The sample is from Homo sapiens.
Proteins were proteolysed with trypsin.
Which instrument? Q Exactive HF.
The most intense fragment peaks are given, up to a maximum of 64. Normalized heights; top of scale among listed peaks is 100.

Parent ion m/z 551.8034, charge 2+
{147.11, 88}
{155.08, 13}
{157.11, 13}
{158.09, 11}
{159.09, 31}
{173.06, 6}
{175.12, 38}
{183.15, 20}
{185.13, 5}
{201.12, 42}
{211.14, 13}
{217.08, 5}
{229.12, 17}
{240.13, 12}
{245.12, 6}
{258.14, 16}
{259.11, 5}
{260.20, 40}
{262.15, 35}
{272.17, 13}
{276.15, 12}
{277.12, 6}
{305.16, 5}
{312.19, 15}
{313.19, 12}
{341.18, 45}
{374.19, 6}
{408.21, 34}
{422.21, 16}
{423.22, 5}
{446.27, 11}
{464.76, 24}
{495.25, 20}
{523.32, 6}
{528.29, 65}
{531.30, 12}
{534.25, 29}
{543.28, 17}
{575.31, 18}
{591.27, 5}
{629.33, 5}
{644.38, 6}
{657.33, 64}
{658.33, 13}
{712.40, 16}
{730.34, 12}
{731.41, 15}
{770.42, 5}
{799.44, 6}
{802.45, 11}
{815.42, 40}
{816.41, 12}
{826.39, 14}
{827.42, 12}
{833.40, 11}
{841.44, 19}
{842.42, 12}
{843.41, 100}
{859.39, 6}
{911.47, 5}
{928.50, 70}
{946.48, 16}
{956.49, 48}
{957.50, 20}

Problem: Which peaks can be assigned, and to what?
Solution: [(147.11, "y1"), (260.20, "y2"), (446.27, "y3"), (528.29, "b4"), (657.33, "b5"), (843.41, "b6"), (422.21, "b6++"), (956.49, "b7"), (826.39, "b6-NH3"), (629.33, "a5"), (815.42, "a6"), (928.50, "a7"), (159.09, "Imm-W")]

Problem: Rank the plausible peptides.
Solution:
- RKQDEWIK (confidence 95%)